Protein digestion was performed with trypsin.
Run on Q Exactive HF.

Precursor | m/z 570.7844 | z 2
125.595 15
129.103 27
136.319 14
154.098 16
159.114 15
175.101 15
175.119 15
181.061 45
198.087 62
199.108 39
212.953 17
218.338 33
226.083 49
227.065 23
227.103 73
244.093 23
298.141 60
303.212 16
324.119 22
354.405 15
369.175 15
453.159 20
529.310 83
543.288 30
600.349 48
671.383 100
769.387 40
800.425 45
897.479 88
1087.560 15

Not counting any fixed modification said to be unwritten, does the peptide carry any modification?
Modifications to report: none.

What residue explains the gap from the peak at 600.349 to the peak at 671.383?
With a residue mass of 71.037, alanine (A) matches the gap of 71.034.

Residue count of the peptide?
Number of residues: 10.

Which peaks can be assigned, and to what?
129.103 y1-18
199.108 internal PE-28
226.083 b2-18
227.065 b2-17
227.103 internal PE
244.093 b2
298.141 internal PEA
303.212 y2
324.119 b3-17
369.175 internal PEAA
453.159 b4-17
529.310 y4
600.349 y5
671.383 y6
800.425 y7
897.479 y8

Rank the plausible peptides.
QDPEAAPERK
Confidence in the match: very high
Alternative assignments: none in contention